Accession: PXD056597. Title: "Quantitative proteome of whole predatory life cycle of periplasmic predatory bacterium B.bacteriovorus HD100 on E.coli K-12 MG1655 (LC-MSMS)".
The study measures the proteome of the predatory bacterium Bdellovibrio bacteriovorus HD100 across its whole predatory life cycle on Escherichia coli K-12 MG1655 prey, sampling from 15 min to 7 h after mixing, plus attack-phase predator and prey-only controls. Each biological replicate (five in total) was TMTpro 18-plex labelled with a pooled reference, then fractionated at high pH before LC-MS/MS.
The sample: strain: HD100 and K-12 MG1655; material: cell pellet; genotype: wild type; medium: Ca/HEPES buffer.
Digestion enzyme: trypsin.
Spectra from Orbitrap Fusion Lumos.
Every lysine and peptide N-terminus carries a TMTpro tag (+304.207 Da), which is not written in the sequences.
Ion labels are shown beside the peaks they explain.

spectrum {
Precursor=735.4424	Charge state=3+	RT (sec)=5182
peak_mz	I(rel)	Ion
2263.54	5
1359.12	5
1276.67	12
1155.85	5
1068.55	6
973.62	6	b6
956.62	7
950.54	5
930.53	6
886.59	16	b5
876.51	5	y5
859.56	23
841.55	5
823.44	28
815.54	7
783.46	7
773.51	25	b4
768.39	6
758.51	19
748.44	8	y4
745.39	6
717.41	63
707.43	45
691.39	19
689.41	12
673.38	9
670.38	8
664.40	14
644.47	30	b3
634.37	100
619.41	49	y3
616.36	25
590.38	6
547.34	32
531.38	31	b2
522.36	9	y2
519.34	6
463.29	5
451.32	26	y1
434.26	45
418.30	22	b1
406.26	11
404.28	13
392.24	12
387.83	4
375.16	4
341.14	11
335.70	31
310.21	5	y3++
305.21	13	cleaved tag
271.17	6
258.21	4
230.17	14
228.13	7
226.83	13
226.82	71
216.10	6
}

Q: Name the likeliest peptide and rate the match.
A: ILLEISQQVQEPAK (99%)
Likely also present: VHEIFPENIPAFVSFR, charge 3, m/z 736.07; its peaks: 670.38 b3; 783.46 b4; 823.44 y7; 1276.67 y11